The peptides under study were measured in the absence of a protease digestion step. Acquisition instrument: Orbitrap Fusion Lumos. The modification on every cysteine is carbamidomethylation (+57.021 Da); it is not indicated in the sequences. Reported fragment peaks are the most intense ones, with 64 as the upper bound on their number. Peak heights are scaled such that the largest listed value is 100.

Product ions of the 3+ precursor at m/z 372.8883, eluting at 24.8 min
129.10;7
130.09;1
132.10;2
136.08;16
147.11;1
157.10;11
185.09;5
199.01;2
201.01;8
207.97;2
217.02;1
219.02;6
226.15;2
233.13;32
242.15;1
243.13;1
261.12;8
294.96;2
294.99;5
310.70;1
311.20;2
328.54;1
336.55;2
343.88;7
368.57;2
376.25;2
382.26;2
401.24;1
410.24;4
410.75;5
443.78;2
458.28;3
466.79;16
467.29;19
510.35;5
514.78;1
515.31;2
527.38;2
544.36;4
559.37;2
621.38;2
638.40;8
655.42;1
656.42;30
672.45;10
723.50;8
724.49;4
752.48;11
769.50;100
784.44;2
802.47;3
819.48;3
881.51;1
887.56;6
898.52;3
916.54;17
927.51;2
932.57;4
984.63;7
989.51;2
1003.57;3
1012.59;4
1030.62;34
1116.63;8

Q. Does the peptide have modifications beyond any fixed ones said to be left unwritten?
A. No reportable modification.

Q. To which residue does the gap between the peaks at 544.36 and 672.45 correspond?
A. The peaks are 128.09 apart, matching lysine (K) with residue mass 128.09.

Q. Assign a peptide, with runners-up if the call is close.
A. {"SPYPKRKQI": 0.99}

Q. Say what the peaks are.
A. 132.10 y1 +I | 544.36 y4 +RKQ | 672.45 y5 +K | 769.50 y6 +P | 932.57 y7 +Y | 466.79 y7 2+ | 515.31 y8 2+ +P | 343.88 y8 3+ | 185.09 b2 +SP | 242.15 y2-H2O | 243.13 y2-NH3 | 655.42 y5-NH3 | 752.48 y6-NH3 | 458.28 y7-NH3 2+ | 1012.59 y8-NH3 | 157.10 a2 | 226.15 internal PK | 233.13 internal PY-CO | 261.12 internal PY | 382.26 internal PKR | 510.35 internal PKRK | 136.08 Y immonium